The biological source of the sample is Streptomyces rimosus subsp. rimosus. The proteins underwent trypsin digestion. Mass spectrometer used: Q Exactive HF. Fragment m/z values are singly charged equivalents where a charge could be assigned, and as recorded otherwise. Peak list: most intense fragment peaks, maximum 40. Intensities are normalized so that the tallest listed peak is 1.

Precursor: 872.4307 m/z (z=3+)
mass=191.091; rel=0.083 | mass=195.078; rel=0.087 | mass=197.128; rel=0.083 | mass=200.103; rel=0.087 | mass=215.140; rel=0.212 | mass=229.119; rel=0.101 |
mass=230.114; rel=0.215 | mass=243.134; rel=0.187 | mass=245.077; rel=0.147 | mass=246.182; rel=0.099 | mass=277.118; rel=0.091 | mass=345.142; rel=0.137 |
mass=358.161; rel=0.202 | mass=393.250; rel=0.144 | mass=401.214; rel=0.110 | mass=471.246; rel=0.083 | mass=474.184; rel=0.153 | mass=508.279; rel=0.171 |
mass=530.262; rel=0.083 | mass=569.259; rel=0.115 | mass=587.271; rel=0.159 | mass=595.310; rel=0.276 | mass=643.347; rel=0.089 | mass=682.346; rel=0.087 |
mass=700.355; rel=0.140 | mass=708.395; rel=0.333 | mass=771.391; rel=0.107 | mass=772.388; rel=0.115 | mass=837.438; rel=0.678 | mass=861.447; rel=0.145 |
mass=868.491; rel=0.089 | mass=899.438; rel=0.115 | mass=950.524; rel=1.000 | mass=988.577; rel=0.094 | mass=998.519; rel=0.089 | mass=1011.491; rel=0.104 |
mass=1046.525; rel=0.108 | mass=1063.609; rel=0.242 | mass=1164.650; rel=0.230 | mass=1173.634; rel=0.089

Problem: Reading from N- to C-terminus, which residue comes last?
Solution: K (lysine).

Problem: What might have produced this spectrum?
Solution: TQDELLAQFEEM[+15.9949]TLIELSDFVK (almost certain)

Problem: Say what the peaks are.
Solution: 246.182: y2, 393.250: y3, 197.128: y3(2+), 508.279: y4, 595.310: y5, 708.395: y6, 837.438: y7, 950.524: y8, 1063.609: y9, 1164.650: y10, 230.114: b2, 345.142: b3, 474.184: b4, 587.271: b5, 700.355: b6, 771.391: b7, 1046.525: b9, 569.259: b5-18, 682.346: b6-18, 200.103: internal AQ, 215.140: internal TL, 243.134: internal EL, 245.077: internal DE, 277.118: internal FE, 358.161: internal DEL, 471.246: internal DELL

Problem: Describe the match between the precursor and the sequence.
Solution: Theoretical m/z 872.4314; mass error -0.8 ppm.

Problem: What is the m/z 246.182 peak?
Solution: Identity of m/z 246.182: y2 - the last 2 residues (VK), charge 1+.

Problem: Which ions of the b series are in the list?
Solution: b2, b3, b4, b5, b6, b7 and b9.